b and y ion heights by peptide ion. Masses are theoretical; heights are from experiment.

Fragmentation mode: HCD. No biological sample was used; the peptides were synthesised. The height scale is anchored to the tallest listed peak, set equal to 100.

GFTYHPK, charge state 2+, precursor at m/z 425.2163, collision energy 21
147.113 7 y1
205.097 27 b2
244.166 23 y2
306.145 8 b3
323.171 21 y5^2
381.224 5 y3
396.706 20 y6^2
544.288 24 y4
606.267 12 b5
645.336 100 y5

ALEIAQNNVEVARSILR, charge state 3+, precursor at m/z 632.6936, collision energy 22
185.128 21 b2
314.171 27 b3
427.255 14 b4
472.288 1 y8^2
498.292 10 b5
578.844 4 y10^2
626.351 2 b6
635.865 22 y11^2
699.894 47 y12^2
735.413 100 y13^2
791.955 56 y14^2
856.476 66 y15^2

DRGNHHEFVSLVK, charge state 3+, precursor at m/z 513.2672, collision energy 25
147.113 67 y1
246.181 14 y2
359.162 44 b6^2
359.265 5 y3
423.684 62 b7^2
443.200 5 b4
446.297 5 y4
479.771 100 y8^2
497.218 19 b8^2
546.752 28 b9^2
548.301 8 y9^2
580.259 80 b5
590.268 45 b10^2
633.833 5 y11^2
646.810 53 b11^2
692.434 27 y6
696.344 39 b12^2
821.477 43 y7

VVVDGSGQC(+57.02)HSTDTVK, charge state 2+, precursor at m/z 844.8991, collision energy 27
147.113 12 y1
199.144 38 b2
246.181 7 y2
298.213 7 b3
347.229 16 y3
413.239 8 b4
462.256 4 y4
470.261 2 b5
557.293 3 b6
563.304 5 y5
566.756 3 y10^2
610.272 9 y11^2
614.314 3 b7
638.783 65 y12^2
650.336 12 y6
696.296 38 y13^2
722.312 3 b14^2
742.373 3 b8
745.831 100 y14^2
787.394 11 y7
795.365 15 y15^2
902.404 3 b9
947.425 13 y8
1039.463 8 b10
1075.484 3 y9
1132.505 15 y10
1219.537 12 y11
1276.559 24 y12
1342.569 13 b13
1391.586 26 y13
1443.617 3 b14
1490.654 17 y14
1542.685 6 b15

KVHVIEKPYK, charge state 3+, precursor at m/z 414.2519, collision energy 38
147.113 50 y1
204.118 7 y3^2
310.176 39 y2
365.230 21 b3
407.229 100 y3
464.298 11 b4
507.293 11 y8^2
535.324 14 y4
664.366 10 y5
777.451 15 y6
876.519 8 y7

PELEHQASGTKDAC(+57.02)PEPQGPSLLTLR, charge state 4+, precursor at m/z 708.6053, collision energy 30
175.119 5 y1
227.103 30 b2
288.203 2 y2
340.187 7 b3
367.677 16 b6^2
389.251 14 y3
400.255 17 y7^2
403.196 9 b7^2
428.766 6 y8^2
446.712 4 b8^2
469.229 8 b4
492.795 1 y9^2
502.335 24 y4
508.896 9 b14^3
541.247 10 b15^3
541.322 77 y10^2
584.262 13 b16^3
589.794 2 b11^2
606.288 15 b5
615.419 14 y5
616.612 4 b17^3
647.307 6 b12^2
678.306 3 b19^3
682.826 7 b13^2
702.451 20 y6
734.347 11 b6
762.841 43 b14^2
799.504 50 y7
805.384 16 b7
811.367 5 b15^2
856.525 100 y8
875.889 59 b16^2
892.416 6 b8
924.415 3 b17^2
949.437 3 b9
984.584 17 y9
988.444 6 b18^2
1016.955 4 b19^2
1050.485 6 b10
1081.636 75 y10
1178.580 1 b11
1293.607 1 b12
1524.675 3 b14

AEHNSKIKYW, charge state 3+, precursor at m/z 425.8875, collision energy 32
201.087 39 b2
205.097 100 y1
338.146 47 b3
368.160 97 y2
452.189 32 b4
454.751 21 b8^2
469.758 12 y7^2
496.255 56 y3
536.283 11 b9^2
538.288 96 y8^2
539.221 24 b5
602.809 16 y9^2
609.340 35 y4
667.316 11 b6
737.434 11 y5
780.400 10 b7
824.466 11 y6
938.509 33 y7